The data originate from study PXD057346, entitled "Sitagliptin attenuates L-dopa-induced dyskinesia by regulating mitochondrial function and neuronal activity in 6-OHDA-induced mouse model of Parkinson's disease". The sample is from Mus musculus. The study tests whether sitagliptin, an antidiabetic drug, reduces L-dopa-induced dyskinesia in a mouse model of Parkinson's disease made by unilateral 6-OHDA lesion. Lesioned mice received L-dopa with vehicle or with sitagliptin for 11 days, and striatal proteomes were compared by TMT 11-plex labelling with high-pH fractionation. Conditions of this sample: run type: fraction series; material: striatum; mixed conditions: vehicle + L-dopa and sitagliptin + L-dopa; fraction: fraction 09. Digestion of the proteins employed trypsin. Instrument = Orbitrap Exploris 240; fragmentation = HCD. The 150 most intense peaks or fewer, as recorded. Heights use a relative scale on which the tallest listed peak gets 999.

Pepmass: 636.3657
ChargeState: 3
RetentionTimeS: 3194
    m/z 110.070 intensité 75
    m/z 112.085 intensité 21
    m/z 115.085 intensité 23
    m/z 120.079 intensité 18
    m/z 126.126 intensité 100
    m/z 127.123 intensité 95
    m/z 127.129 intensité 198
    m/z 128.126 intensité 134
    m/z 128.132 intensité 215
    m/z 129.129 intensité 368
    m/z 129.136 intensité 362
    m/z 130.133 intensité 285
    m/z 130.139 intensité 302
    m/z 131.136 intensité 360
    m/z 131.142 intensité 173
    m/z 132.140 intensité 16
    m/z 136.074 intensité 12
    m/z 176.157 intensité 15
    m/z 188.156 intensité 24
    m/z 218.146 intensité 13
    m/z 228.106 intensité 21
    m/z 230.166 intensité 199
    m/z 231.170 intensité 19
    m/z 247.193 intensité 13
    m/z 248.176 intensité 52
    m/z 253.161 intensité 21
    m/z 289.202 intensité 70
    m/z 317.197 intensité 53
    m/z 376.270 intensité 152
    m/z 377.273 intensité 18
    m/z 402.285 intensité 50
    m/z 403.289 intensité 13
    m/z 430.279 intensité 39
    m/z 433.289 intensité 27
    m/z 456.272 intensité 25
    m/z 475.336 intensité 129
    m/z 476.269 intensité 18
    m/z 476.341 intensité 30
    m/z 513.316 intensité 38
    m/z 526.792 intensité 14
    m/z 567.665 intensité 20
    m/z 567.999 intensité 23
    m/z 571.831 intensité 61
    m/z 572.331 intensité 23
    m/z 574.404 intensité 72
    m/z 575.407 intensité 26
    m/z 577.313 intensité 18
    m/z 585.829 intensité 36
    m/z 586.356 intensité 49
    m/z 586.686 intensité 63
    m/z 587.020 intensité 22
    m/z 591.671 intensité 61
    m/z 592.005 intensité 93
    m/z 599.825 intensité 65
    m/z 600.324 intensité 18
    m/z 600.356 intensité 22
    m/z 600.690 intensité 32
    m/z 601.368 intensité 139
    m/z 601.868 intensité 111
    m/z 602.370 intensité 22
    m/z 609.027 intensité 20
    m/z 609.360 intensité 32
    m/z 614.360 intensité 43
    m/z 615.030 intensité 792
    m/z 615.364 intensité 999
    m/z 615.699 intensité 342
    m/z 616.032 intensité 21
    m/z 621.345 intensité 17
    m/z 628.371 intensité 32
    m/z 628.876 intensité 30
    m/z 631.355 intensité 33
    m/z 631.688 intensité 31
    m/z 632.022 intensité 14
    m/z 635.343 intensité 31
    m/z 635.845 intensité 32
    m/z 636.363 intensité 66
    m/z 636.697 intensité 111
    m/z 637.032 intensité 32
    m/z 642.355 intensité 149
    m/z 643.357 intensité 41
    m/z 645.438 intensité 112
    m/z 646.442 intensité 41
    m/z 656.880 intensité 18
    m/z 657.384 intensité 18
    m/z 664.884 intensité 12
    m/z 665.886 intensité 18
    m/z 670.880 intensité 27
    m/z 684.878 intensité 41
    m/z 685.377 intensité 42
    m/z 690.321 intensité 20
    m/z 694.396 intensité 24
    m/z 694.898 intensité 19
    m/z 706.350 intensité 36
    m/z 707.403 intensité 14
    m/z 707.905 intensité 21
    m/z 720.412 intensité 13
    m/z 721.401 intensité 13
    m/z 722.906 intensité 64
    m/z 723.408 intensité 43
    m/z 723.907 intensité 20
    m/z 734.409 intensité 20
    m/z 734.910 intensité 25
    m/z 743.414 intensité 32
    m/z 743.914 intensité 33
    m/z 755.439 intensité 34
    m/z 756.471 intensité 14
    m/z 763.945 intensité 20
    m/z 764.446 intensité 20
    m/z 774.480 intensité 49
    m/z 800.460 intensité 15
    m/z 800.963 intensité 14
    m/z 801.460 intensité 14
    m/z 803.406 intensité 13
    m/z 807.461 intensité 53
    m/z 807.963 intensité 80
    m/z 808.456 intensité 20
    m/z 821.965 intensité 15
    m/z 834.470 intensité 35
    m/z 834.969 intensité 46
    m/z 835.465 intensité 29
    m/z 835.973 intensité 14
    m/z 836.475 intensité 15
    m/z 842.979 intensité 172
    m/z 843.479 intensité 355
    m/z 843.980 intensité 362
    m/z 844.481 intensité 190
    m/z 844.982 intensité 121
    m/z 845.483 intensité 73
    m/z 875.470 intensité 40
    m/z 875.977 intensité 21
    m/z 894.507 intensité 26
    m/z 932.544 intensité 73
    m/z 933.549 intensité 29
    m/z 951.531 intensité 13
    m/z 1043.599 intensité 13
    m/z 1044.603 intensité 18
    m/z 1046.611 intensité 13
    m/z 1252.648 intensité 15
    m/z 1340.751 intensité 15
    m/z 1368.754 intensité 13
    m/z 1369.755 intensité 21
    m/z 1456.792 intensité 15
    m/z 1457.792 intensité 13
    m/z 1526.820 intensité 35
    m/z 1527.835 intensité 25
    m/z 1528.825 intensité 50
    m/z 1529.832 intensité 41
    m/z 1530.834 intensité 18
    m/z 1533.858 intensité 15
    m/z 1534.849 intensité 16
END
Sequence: [TMT6plex]-SLM[Oxidation]ELRGTEAVVK[TMT6plex] [99%]
Modified residues: a TMT 6/10/11-plex tag on the N-terminus, oxidation on M3 and a TMT 6/10/11-plex tag on K13 | Molecular formula: C77[13C]8H149N19[15N]2O25S | Calculated mass: 1906.0963 Da | Precursor mass error: -11.0 ppm | Intensity explained: 64% | Cleavages seen: 10 of 12 | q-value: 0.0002 | Species: Mus musculus | Order not fixed by the main ion series: L5-R6, G7-T8
Ions assigned:
615.364	precursor-CH4SO+++ isotope
615.030	precursor-CH4SO+++
129.129	reporter
129.136	reporter
131.136	reporter
615.699	precursor-CH4SO+++ 2nd isotope
130.139	reporter
130.133	reporter
128.132	reporter
230.166	tag ion
127.129	reporter
131.142	reporter
376.270	y1
642.355	b4-CH4SO
601.368	y9++
128.126	reporter
475.336	y2
645.438	y4
601.868	y9++ isotope
636.697	precursor+++ isotope
126.126	reporter
127.123	reporter
932.544	y7
574.404	y3
289.202	a1
636.363	precursor+++
317.197	b1
402.285	a2
774.480	y5
643.357	b4-CH4SO isotope
646.442	y4 isotope
430.279	b2
513.316	b3-CH4SO
706.350	b4
755.439	b5-CH4SO
637.032	precursor+++ 2nd isotope
476.341	y2 isotope
933.549	y7 isotope
575.407	y3 isotope
602.370	y9++ 2nd isotope
616.032	precursor-CH4SO+++ 3rd isotope
112.085	R-NH3 immonium
1369.755	b11-CH4SO isotope
231.170	tag ion isotope
665.886	y10++
377.273	y1 isotope
577.313	b3
656.880	y10-H2O++
657.384	y10-H2O++ isotope
132.140	reporter isotope
756.471	y5-H2O
1368.754	b11-CH4SO
403.289	a2 isotope